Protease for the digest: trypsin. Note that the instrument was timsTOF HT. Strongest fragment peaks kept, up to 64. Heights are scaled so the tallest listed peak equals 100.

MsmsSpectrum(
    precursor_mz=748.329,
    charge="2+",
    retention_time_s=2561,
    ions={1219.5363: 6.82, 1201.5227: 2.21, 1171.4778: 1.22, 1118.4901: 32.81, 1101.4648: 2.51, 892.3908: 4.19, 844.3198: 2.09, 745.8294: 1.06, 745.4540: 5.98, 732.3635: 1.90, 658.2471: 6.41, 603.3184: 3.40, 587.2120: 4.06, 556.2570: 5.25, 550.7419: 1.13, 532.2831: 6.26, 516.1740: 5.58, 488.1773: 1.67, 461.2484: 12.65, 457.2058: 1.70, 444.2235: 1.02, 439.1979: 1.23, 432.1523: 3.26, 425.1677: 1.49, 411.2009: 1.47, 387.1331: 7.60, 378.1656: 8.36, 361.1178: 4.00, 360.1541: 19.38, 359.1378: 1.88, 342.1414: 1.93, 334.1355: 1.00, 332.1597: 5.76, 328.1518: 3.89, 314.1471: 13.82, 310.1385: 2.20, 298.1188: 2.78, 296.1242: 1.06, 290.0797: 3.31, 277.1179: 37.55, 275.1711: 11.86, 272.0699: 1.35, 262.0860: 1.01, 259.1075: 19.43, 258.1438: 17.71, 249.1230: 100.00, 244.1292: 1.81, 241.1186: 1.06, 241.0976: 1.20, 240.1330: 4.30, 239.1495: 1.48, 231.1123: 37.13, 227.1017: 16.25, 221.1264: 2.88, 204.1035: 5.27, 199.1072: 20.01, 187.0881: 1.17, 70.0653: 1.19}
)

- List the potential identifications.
  EFTPEC[+57.0215]Q[+0.9840]AAWQK
Match probability: 99%

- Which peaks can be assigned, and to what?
  275.1711 (y2), 461.2484 (y3), 532.2831 (y4), 603.3184 (y5), 732.3635 (y6), 892.3908 (y7), 1118.4901 (y9), 1219.5363 (y10), 277.1179 (b2), 378.1656 (b3), 258.1438 (y2-NH3), 444.2235 (y3-NH3), 1101.4648 (y9-NH3), 550.7419 (y9-H2O 2+), 1201.5227 (y10-H2O), 259.1075 (b2-H2O), 360.1541 (b3-H2O), 457.2058 (b4-H2O), 249.1230 (a2), 199.1072 (int TP), 227.1017 (int PE), 262.0860 (int EC[+57.0215]-CO), 272.0699 (int EC[+57.0215]-H2O), 290.0797 (int EC[+57.0215]), 361.1178 (int C[+57.0215]Q[+0.9840]A), 387.1331 (int PEC[+57.0215]), 432.1523 (int C[+57.0215]Q[+0.9840]AA), 488.1773 (int TPEC[+57.0215]), 516.1740 (int PEC[+57.0215]Q[+0.9840]), 587.2120 (int PEC[+57.0215]Q[+0.9840]A), 658.2471 (int PEC[+57.0215]Q[+0.9840]AA), 70.0653 (immonium P)

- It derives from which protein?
  Hemoglobin subunit epsilon 1 (LOC106048582, A0A8B9DVS6, Anser cygnoides), residues 149 to 160; it is shared, with other genes numbering 1.

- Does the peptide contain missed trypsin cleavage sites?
  No, none.

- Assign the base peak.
  m/z 249.1230 is assigned as a2, that is, the first 2 residues (EF), charge 1+, minus CO.

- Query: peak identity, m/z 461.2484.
  The identity of the m/z 461.2484 peak is y3: the last 3 residues (WQK), charge 1+.